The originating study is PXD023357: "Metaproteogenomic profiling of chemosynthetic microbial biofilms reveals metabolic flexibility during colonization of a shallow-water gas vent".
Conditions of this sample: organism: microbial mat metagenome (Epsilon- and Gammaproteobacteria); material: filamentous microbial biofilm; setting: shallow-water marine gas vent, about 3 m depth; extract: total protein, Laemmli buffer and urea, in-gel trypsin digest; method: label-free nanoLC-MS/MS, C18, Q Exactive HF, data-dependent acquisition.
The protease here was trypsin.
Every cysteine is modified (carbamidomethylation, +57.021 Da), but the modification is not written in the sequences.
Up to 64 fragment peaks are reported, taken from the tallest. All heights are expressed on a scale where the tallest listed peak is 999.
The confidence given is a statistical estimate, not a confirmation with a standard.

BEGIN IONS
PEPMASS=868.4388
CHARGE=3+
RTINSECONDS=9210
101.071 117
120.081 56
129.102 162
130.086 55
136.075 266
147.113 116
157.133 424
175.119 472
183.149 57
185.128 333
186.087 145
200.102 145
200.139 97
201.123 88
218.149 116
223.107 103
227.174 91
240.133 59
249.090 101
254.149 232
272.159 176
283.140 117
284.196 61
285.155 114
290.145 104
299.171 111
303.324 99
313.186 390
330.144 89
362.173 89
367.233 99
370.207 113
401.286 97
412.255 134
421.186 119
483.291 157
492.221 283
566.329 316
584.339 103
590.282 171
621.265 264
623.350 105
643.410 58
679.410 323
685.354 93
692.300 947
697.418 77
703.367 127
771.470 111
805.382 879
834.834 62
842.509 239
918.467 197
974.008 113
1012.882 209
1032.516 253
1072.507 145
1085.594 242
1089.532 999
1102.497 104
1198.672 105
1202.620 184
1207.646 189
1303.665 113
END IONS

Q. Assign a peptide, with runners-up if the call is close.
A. IAQVATISANSDETIGNLIAEAMDR
Estimated probability: 99%

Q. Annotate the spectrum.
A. {"1089.532": "y(10)", "692.300": "y(6)", "805.382": "y(7)", "175.119": "y(1)", "157.133": "a(2)", "313.186": "b(3)", "185.128": "b(2)", "679.410": "b(7)-H2O", "566.329": "b(6)-H2O", "492.221": "y(4)", "621.265": "y(5)", "1032.516": "y(9)", "254.149": "VAT-H2O internal", "918.467": "y(8)", "1202.620": "y(11)", "272.159": "VAT internal", "483.291": "b(5)", "186.087": "AN internal", "1072.507": "y(10)-NH3", "200.102": "AQ internal", "412.255": "b(4)", "421.186": "y(3)", "101.071": "Q immonium", "285.155": "IGN internal", "370.207": "AQVA internal", "1303.665": "y(12)", "299.171": "AQV internal", "290.145": "y(2)", "584.339": "b(6)", "227.174": "LI internal", "201.123": "IS internal", "697.418": "b(7)"}